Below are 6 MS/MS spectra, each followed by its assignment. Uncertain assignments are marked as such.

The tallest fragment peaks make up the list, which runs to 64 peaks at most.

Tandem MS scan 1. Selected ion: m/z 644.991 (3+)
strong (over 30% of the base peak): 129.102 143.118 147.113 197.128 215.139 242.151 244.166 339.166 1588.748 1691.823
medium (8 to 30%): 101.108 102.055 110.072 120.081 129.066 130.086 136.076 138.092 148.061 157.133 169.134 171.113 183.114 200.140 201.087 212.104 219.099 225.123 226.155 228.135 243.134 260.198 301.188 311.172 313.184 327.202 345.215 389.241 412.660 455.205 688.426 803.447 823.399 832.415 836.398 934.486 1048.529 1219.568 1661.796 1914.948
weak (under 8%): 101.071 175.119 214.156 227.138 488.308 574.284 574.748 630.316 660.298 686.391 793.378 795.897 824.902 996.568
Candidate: AGLAEESQIPNVVLETPK + a calcium ion in place of two protons (+37.947 Da) (site open) (tentative)
Explained peaks:
| m/z | ion |
|---|---|
| 101.071 | a2 |
| 101.108 | imm K |
| 102.055 | imm E |
| 129.066 | b2 |
| 129.102 | y1-H2O |
| 130.086 | y1-NH3 |
| 147.113 | y1 |
| 214.156 | a3 |
| 226.155 | y2-H2O |
| 227.138 | y2-NH3 |
| 242.151 | b3 |
| 244.166 | y2 |
| 311.172 | PNV internal |
| 313.184 | b4 |
| 327.202 | y3-H2O |
| 345.215 | y3 |
| 996.568 | y9 |
| 1588.748 | b15 |
| 1691.823 | y15 |

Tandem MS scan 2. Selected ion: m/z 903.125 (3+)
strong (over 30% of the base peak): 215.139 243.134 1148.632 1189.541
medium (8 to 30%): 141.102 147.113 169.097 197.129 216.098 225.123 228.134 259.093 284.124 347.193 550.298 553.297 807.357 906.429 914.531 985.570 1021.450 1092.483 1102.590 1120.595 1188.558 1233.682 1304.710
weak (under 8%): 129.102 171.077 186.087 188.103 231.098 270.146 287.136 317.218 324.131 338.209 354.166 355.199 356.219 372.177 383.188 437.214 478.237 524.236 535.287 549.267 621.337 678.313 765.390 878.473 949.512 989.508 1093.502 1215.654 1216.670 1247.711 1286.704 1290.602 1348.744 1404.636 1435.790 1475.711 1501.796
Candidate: ELLNTLADHLLANTPADVE(+14.02)EAMGQK (doubtful) / ELLNTLADHLLANTPADVEE(+14.02)AMGQK (doubtful) / ELLNTLADHLLANTPAD(+14.02)VEEAMGQK (doubtful)
These differ only in where the modification sits.
Explained peaks for the leading candidate:
| m/z | ion |
|---|---|
| 129.102 | y1-H2O |
| 147.113 | y1 |
| 215.139 | a2 |
| 225.123 | b2-H2O |
| 243.134 | b2 |
| 270.146 | TPA internal |
| 284.124 | PAD internal |
| 287.136 | ANT internal |
| 324.131 | ADH internal |
| 338.209 | b3-H2O |
| 354.166 | VE(+14.02)E-H2O internal |
| 356.219 | b3 |
| 372.177 | VE(+14.02)E internal |
| 437.214 | LADH internal |
| 553.297 | b5-H2O |
| 989.508 | b9-H2O |
| 1102.590 | b10-H2O |
| 1120.595 | b10 |
| 1188.558 | y11 |
| 1233.682 | b11 |
| 1286.704 | b12-H2O |
| 1304.710 | b12 |
| 1501.796 | b14-H2O |

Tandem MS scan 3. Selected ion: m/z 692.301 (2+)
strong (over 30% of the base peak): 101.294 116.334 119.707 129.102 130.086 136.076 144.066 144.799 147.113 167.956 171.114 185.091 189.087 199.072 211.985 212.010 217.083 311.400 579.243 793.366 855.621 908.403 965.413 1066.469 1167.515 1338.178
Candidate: unidentified

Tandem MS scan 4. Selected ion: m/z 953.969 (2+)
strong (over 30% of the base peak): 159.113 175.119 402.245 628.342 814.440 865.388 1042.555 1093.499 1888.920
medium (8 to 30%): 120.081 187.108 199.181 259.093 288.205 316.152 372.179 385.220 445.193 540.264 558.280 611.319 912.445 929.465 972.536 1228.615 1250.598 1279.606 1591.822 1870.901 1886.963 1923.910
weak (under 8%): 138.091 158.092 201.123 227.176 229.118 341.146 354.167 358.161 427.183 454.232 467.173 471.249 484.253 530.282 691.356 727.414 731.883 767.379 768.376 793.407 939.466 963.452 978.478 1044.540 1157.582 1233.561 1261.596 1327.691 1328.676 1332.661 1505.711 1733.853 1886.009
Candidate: SVEELVADLDSVPENIR with a sodium ion in place of a proton (+21.982 Da); the site is not settled (fairly confident)
Protein's organism: Bacillus subtilis
Explained peaks:
| m/z | ion |
|---|---|
| 158.092 | y1-NH3 |
| 159.113 | a2 |
| 175.119 | y1 |
| 187.108 | b2 |
| 201.123 | VE-CO internal |
| 229.118 | VE internal |
| 288.205 | y2 |
| 316.152 | b3 |
| 341.146 | PEN internal |
| 385.220 | y3-NH3 |
| 402.245 | y3 |
| 454.232 | PENI internal |
| 467.173 | b4 |
| 611.319 | y5-NH3 |
| 628.342 | y5 |
| 727.414 | y6 |
| 814.440 | y7 |
| 865.388 | b8 |
| 912.445 | y8-NH3 |
| 929.465 | y8 |
| 978.478 | b9 |
| 1042.555 | y9 |
| 1093.499 | b10 |
| 1157.582 | y10 |
| 1228.615 | y11 |
| 1261.596 | b12-H2O |
| 1279.606 | b12 |
| 1327.691 | y12 |
| 1505.711 | b14 |
| 1591.822 | y14 |

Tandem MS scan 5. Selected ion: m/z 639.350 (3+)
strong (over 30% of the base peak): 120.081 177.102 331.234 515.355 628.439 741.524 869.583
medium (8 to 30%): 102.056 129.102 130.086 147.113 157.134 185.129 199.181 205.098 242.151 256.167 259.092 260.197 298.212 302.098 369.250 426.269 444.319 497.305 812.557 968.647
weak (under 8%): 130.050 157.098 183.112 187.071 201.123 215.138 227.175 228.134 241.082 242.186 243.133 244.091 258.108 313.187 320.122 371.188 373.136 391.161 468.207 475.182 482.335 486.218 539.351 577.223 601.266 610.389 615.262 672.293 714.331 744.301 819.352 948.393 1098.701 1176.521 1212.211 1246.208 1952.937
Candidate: no confident match

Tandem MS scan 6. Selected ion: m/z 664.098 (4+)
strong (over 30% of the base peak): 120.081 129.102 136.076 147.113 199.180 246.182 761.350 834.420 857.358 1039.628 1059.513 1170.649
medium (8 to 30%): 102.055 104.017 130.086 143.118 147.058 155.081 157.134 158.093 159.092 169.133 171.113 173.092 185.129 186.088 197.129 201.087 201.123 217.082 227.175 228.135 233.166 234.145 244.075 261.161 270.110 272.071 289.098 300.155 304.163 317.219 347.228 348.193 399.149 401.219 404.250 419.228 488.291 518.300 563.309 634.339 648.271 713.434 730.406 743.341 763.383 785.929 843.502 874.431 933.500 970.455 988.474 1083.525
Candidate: LGEEQNADILIATDP(+15.99)DADRLGIAVK (doubtful)
Explained peaks:
| m/z | ion |
|---|---|
| 102.055 | imm E |
| 129.102 | y1-H2O |
| 130.086 | y1-NH3 |
| 143.118 | a2 |
| 147.113 | y1 |
| 171.113 | b2 |
| 246.182 | y2 |
| 300.155 | b3 |
| 317.219 | y3 |
| 634.339 | y12-H2O(2+) |
| 785.929 | y15(2+) |
| 857.358 | b8 |
| 970.455 | b9 |
| 1083.525 | b10 |
| 1170.649 | y11 |

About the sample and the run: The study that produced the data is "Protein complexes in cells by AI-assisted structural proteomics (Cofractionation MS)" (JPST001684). Taxonomy: Bacillus subtilis subsp. subtilis str. 168. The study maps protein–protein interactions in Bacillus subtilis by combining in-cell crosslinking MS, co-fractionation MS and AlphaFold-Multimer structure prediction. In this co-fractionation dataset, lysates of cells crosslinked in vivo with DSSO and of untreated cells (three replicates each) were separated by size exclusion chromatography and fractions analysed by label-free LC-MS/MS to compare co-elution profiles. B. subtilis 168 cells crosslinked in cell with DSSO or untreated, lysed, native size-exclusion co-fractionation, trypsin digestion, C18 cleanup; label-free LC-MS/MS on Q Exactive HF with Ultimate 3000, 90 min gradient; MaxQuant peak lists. Protease for the digest: trypsin.